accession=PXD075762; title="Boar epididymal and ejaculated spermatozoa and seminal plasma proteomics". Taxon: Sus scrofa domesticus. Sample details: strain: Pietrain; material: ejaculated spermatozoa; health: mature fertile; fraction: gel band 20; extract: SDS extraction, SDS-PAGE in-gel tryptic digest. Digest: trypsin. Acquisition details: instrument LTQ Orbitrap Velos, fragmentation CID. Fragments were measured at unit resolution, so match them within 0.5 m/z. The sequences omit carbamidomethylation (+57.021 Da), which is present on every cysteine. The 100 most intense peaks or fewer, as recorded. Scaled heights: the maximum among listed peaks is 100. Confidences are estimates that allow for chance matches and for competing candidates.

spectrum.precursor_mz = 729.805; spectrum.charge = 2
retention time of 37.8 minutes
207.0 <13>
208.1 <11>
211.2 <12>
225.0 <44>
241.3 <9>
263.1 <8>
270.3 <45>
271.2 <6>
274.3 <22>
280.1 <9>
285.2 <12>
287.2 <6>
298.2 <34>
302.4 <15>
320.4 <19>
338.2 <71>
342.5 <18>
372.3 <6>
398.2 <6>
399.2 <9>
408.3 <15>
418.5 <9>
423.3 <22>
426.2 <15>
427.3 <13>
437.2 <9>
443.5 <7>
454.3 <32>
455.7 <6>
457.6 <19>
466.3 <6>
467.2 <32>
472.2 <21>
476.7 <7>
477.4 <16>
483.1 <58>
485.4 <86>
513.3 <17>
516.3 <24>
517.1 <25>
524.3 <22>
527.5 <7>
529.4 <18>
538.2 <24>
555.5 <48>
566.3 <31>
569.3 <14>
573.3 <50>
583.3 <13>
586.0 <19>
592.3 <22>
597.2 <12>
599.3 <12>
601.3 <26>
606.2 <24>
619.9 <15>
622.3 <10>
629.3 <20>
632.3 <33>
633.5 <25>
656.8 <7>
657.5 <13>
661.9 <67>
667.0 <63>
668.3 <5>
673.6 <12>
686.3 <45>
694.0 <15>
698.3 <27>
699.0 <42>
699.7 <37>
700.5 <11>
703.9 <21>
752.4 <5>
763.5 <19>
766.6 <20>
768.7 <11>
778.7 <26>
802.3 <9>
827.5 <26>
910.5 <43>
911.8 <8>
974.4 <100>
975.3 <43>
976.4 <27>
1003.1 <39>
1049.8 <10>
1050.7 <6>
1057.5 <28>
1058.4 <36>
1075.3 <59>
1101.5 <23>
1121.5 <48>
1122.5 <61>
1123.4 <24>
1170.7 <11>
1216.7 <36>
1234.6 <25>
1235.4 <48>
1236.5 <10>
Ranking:
  SHLFFCTREM[Oxidation]D, 0.99
Modified residues: oxidation on M10
Bonds covered: 7 of 10
Measured neutral mass: 1457.595 Da
Order taken from the database: R8-D11
What each peak is:
566.3 → y4
667.0 → y5
974.4 → y7
1121.5 → y8
1234.6 → y9
686.3 → y10^2
225.0 → b2
338.2 → b3
485.4 → b4
632.3 → b5
263.1 → y2-18
207.0 → b2-18
467.2 → b4-18
975.3 → y7 13C